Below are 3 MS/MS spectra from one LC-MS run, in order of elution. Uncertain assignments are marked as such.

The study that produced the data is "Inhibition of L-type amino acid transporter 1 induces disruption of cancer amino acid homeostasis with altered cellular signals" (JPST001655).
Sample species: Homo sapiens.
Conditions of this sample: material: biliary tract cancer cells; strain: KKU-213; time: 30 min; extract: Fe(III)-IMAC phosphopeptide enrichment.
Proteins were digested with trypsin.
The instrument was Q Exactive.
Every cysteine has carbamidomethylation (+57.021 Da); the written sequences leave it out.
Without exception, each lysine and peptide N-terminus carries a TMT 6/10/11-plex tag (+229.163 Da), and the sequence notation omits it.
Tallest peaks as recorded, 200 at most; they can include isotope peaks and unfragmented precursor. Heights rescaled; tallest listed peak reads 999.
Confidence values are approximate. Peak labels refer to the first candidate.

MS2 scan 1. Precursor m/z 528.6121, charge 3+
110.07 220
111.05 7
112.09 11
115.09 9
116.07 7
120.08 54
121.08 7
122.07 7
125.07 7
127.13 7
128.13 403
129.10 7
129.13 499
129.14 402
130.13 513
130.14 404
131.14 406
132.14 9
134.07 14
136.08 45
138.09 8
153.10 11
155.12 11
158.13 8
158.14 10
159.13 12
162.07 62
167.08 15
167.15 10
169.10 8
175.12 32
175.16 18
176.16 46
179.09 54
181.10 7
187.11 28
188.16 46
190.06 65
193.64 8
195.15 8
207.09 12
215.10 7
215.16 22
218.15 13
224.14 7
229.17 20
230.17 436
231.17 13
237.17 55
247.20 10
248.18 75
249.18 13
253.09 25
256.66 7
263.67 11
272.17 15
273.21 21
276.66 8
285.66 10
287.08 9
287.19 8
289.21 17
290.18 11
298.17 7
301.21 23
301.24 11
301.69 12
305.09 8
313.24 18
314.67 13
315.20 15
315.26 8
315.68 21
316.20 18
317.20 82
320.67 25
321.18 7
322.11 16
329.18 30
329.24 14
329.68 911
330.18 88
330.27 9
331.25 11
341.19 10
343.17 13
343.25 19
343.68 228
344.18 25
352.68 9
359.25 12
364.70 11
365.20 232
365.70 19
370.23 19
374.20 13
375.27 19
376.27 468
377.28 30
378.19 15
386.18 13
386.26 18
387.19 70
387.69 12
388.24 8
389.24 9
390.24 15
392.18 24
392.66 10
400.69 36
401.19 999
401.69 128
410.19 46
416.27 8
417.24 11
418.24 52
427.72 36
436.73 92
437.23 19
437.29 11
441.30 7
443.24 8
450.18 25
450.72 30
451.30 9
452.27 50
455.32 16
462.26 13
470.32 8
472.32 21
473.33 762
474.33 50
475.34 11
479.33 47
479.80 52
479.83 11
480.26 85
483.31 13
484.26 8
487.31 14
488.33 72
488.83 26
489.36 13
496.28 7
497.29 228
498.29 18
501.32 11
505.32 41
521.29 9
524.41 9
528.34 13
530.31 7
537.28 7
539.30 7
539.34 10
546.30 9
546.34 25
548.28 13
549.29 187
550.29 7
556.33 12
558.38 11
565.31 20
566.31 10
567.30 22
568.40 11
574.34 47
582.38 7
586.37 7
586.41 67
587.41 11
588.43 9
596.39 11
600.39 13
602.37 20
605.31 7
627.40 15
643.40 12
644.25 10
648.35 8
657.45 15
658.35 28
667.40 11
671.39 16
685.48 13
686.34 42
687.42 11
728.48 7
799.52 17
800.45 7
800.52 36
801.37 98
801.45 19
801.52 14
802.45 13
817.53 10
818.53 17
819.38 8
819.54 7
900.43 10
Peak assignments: 376.27 y1 +K, 473.33 y2 +P, 237.17 y2^2, 586.41 y3 +L, 685.48 y4 +V, 317.20 b1 +S, 480.26 b2 +Y, 392.66 b4^2 +S[Phospho]H, 450.18 b5^2 +D, 359.25 y1-NH3, 455.32 y2-H2O, 568.40 y3-H2O, 462.26 b2-H2O, 549.29 b3-H3PO4, 686.34 b4-H3PO4, 343.68 b4-H3PO4^2, 801.37 b5-H3PO4, 401.19 b5-H3PO4^2, 900.43 b6-H3PO4, 450.72 b6-H3PO4^2, 289.21 a1, 452.27 a2, 187.11 int(DV-CO), 215.10 int(DV), 253.09 int(HD), 110.07 Imm-H, 136.08 Imm-Y, 230.17 whole tag, 127.13 reporter, 128.13 reporter, 129.13 reporter, 129.14 reporter, 130.13 reporter, 130.14 reporter, 131.14 reporter, 132.14 reporter+i, 231.17 whole tag+i, 344.18 b4-H3PO4^2+i, 377.28 y1+i, 401.69 b5-H3PO4^2+i, 474.33 y2+i, 550.29 b3-H3PO4+i, 587.41 y3+i
Best hit: SYS[Phospho]HDVLPK (confidence 0.99)
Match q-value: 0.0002

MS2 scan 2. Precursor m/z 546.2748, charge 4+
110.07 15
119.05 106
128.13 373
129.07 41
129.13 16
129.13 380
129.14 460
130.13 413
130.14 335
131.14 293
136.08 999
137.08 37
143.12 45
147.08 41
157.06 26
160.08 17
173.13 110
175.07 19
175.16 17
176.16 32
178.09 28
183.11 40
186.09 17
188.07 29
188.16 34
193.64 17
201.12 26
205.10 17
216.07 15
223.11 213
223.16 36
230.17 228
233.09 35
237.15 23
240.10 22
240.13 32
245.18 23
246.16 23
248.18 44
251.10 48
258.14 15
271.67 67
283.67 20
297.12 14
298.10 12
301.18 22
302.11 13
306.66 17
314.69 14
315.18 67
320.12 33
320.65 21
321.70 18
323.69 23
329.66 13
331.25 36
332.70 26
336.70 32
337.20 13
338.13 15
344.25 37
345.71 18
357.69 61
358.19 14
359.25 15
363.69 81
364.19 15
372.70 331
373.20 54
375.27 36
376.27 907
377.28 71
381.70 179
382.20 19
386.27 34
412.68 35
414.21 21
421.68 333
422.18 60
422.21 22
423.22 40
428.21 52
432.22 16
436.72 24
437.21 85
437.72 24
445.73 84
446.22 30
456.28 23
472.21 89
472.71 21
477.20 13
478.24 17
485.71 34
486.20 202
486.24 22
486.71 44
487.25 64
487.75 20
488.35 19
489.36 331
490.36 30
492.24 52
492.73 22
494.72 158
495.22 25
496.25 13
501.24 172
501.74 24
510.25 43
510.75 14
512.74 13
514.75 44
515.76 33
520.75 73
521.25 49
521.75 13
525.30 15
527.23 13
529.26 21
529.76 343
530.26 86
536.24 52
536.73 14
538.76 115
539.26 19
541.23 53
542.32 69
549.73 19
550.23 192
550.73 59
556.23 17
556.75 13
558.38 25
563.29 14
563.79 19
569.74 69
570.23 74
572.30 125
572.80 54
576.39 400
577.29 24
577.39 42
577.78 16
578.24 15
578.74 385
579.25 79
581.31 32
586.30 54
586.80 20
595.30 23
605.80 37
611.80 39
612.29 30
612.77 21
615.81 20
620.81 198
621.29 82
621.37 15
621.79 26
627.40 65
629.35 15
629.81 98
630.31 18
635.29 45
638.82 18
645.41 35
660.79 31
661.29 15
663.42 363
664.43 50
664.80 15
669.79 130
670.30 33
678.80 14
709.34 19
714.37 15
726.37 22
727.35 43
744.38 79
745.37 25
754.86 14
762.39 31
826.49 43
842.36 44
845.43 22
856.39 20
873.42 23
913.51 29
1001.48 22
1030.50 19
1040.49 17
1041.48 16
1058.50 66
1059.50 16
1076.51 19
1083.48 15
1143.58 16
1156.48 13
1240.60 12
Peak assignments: 376.27 y1 +K, 489.36 y2 +L, 245.18 y2^2, 576.39 y3 +S, 663.42 y4 +S, 826.49 y5 +Y, 913.51 y6 +S, 386.27 b1 +R, 193.64 b1^2, 237.15 b2^2 +S, 320.65 b3^2 +S[Phospho], 842.36 b5 +SD, 421.68 b5^2, 486.20 b6^2 +E, 550.23 b7^2 +Q, 1156.48 b8 +G, 578.74 b8^2, 635.29 b9^2 +L, 678.80 b10^2 +S, 359.25 y1-NH3, 558.38 y3-H2O, 645.41 y4-H2O, 456.28 b2-NH3, 271.67 b3-H3PO4^2, 629.35 b4-H3PO4, 315.18 b4-H3PO4^2, 744.38 b5-H3PO4, 372.70 b5-H3PO4^2, 412.68 b5-H2O^2, 873.42 b6-H3PO4, 437.21 b6-H3PO4^2, 477.20 b6-H2O^2, 1001.48 b7-H3PO4, 501.24 b7-H3PO4^2, 541.23 b7-H2O^2, 1058.50 b8-H3PO4, 529.76 b8-H3PO4^2, 569.74 b8-H2O^2, 570.23 b8-NH3^2, 586.30 b9-H3PO4^2, 629.81 b10-H3PO4^2, 669.79 b10-H2O^2, 754.86 b12-H3PO4^2, 147.08 int(SS-CO), 157.06 int(SS-H2O), 173.13 int(LS-CO), 175.07 int(SS), 183.11 int(LS-H2O), 186.09 int(QG), 201.12 int(LS), 223.11 int(SY-CO), 233.09 int(SY-H2O), 240.13 int(GLS-H2O), 251.10 int(SY), 258.14 int(GLS), 320.12 int(SYS-H2O), 338.13 int(SYS), 428.21 int(EQGL), 136.08 Imm-Y, 230.17 whole tag, 128.13 reporter, 129.13 reporter, 129.13 reporter, 129.14 reporter, 130.13 reporter, 130.14 reporter, 131.14 reporter, 137.08 Imm-Y+i, 373.20 b5-H3PO4^2+i, 377.28 y1+i, 422.18 b5^2+i, 437.72 b6-H3PO4^2+i, 486.71 b6^2+i, 490.36 y2+i, 501.74 b7-H3PO4^2+i, 530.26 b8-H3PO4^2+i, 550.73 b7^2+i, 577.39 y3+i, 579.25 b8^2+i, 586.80 b9-H3PO4^2+i, 630.31 b10-H3PO4^2+i, 664.43 y4+i, 670.30 b10-H2O^2+i, 1059.50 b8-H3PO4+i
Best hit: RSS[Phospho]SDEQGLSYSSLK (confidence 0.85) or RS[Phospho]SSDEQGLSYSSLK (confidence 0.05) or RSSS[Phospho]DEQGLSYSSLK (confidence 0.05)
Too few site-determining ions to place the modification firmly.
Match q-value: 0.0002

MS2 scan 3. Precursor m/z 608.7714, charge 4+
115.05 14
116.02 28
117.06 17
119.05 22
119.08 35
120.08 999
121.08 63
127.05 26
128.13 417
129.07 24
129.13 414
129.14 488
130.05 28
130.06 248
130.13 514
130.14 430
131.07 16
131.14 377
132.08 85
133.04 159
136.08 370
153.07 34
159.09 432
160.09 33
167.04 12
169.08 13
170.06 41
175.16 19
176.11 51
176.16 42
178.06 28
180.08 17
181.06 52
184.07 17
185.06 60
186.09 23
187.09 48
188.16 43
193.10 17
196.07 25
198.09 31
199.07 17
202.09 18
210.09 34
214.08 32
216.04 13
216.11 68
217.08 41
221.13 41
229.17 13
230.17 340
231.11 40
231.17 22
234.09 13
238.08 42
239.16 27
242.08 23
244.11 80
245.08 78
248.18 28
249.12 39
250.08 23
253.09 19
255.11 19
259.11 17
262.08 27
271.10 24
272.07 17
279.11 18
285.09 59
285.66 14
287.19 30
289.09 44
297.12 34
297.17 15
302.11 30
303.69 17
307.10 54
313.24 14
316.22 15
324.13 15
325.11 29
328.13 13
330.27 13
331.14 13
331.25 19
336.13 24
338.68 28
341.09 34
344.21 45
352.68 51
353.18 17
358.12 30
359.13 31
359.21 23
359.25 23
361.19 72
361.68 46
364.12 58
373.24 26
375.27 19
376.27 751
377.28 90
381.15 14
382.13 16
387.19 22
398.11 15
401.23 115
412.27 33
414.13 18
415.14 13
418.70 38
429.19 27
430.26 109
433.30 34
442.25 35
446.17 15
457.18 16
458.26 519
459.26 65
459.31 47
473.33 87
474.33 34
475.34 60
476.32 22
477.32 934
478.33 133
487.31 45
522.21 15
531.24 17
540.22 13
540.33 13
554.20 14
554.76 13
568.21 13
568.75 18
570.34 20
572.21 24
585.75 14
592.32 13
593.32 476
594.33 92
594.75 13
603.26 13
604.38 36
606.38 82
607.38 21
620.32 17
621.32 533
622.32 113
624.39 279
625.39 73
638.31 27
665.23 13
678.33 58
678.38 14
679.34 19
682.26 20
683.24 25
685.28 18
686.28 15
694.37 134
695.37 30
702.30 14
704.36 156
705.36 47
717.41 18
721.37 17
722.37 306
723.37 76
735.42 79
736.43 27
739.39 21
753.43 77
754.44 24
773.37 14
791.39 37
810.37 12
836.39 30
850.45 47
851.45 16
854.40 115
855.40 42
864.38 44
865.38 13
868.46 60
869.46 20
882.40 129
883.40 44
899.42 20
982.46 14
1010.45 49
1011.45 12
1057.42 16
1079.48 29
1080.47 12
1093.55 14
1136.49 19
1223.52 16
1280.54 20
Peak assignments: 376.27 y1 +K, 477.32 y2 +T, 239.16 y2^2, 624.39 y3 +F, 753.43 y4 +E, 868.46 y5 +D, 287.19 b1 +G, 344.21 b2 +G, 401.23 b3 +G, 458.26 b4 +G, 621.32 b5 +Y, 722.37 b6 +T, 882.40 b7 +C, 1010.45 b8 +Q, 359.25 y1-NH3, 459.31 y2-H2O, 606.38 y3-H2O, 303.69 y3-H2O^2, 735.42 y4-H2O, 850.45 y5-H2O, 1093.55 y7-H2O, 704.36 b6-H2O, 864.38 b7-H2O, 1079.48 b9-H3PO4, 1136.49 b10-H3PO4, 1223.52 b11-H3PO4, 1280.54 b12-H3PO4, 316.22 a2, 373.24 a3, 430.26 a4, 593.32 a5, 694.37 a6, 854.40 a7, 982.46 a8, 216.11 int(GW-CO), 217.08 int(DE-CO), 221.13 int(FT-CO), 231.11 int(FT-H2O), 234.09 int(TC-CO), 244.11 int(GW), 245.08 int(DE), 249.12 int(FT), 262.08 int(TC), 289.09 int(CQ), 302.11 int(WD), 331.14 int(SGW), 359.13 int(GWD), 446.17 int(SGWD), 120.08 Imm-F, 133.04 Imm-C(cam), 136.08 Imm-Y, 159.09 Imm-W, 230.17 whole tag, 128.13 reporter, 129.13 reporter, 129.14 reporter, 130.13 reporter, 130.14 reporter, 131.14 reporter, 121.08 Imm-F+i, 160.09 Imm-W+i, 231.17 whole tag+i, 377.28 y1+i, 459.26 b4+i, 478.33 y2+i, 594.33 a5+i, 607.38 y3-H2O+i, 622.32 b5+i, 625.39 y3+i, 695.37 a6+i, 705.36 b6-H2O+i, 723.37 b6+i, 736.43 y4-H2O+i, 754.44 y4+i, 851.45 y5-H2O+i, 855.40 a7+i, 865.38 b7-H2O+i, 869.46 y5+i, 883.40 b7+i, 1011.45 b8+i, 1080.47 b9-H3PO4+i
Best hit: GGGGYTCQS[Phospho]GSGWDEFTK (confidence 0.50) or GGGGYTCQSGS[Phospho]GWDEFTK (confidence 0.45)
Too few site-determining ions to place the modification firmly.